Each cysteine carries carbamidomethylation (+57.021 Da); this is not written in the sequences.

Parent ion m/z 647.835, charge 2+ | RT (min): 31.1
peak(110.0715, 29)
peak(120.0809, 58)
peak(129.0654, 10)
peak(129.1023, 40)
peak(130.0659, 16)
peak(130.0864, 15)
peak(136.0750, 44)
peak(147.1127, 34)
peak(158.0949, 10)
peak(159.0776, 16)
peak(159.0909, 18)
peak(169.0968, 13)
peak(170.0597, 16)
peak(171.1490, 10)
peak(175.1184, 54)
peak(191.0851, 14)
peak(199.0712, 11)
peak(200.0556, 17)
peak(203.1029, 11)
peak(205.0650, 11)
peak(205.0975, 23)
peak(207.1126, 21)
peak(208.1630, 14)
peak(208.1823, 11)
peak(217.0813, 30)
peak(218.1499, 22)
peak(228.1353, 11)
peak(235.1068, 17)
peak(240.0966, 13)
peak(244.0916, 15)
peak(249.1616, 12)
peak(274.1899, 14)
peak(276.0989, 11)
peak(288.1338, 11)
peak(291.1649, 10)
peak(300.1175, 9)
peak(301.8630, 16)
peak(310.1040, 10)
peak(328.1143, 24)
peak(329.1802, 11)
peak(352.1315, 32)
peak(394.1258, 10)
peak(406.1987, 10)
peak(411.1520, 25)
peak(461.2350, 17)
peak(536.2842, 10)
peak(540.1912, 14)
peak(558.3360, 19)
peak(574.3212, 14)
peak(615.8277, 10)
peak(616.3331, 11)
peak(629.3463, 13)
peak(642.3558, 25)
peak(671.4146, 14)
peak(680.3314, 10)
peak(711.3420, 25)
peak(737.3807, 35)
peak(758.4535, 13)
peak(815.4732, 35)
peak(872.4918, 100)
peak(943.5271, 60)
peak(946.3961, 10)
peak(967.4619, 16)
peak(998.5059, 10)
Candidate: FGM(+15.99)AGGSLNAVVR 99%
PTMs: oxidation on M3; Elemental formula: C55H91N17O17S; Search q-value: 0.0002; Observed mass: 1293.655 Da; Order not shown by the fragments: F1-G2, N9-V11
Peak annotations:
y1	175.1184
y2	274.1899
y5	558.3360
y6	671.4146
y7	758.4535
y8	815.4732
y9	872.4918
y10	943.5271
b2	205.0975
b3	352.1315
y1-NH3	158.0949
b3-CH4SO	288.1338
precursor-CH4SO++	615.8277
int GM(+15.99)A	276.0989
imm F	120.0809
precursor-CH4SO++ M+1	616.3331

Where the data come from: Proteolysis: trypsin. Run on Q Exactive, fragmented with HCD.